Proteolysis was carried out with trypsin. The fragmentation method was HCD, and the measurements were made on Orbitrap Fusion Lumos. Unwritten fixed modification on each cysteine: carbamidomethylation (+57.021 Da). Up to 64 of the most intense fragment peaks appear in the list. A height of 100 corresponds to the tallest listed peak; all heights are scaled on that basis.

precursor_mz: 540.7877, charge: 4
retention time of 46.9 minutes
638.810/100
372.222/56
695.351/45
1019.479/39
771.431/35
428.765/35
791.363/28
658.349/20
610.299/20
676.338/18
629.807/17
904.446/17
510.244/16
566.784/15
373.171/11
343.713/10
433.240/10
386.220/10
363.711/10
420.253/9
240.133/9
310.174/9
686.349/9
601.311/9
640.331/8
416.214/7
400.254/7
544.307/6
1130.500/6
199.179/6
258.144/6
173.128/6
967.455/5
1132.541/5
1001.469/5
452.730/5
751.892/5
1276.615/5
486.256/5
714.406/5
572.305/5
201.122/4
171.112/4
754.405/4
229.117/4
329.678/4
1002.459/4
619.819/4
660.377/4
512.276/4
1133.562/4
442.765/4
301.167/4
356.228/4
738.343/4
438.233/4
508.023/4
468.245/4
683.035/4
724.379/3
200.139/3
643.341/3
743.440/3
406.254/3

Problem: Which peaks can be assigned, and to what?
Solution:
- y2 +YK, 310.174
- y3 +Q, 438.233
- y5 +HT, 676.338
- y6 +D, 791.363
- y7 +I, 904.446
- y7++, 452.730
- y8 +D, 1019.479
- y8++, 510.244
- y9++ +I, 566.784
- y10++ +S, 610.299
- y11 +G, 1276.615
- y11++, 638.810
- y12++ +L, 695.351
- y13++ +L, 751.892
- b2 +KA, 200.139
- b4 +SE, 416.214
- b5 +K[+114.0429], 658.349
- b5++, 329.678
- b6 +L, 771.431
- b6++, 386.220
- b7++ +L, 442.765
- y8-H2O, 1001.469
- y8-NH3, 1002.459
- y11-H2O++, 629.807
- y12-H2O++, 686.349
- b5-H2O, 640.331
- b6-NH3, 754.405
- a6, 743.440
- int LG, 171.112
- int SI-CO, 173.128
- int SI, 201.122
- int ID, 229.117
- int LGS-H2O, 240.133
- int LGS, 258.144
- int K[+114.0429]L, 356.228
- int GSID, 373.171
- int SEK[+114.0429]L, 572.305

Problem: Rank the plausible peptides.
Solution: {"KASEK[+114.0429]LLGSIDIDHTQYK": "confident"}

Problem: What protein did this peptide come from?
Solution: Myosin-2 (Myh2, G3UW82), residues 747 to 764 (shared; other genes: 3).

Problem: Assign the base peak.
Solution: The peak at m/z 638.810 is the ion y11++, which here means the last 11 residues (GSIDIDHTQYK), charge 2+.

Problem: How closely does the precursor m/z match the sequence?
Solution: That is an error of -0.3 ppm, since the calculated m/z is 540.7878.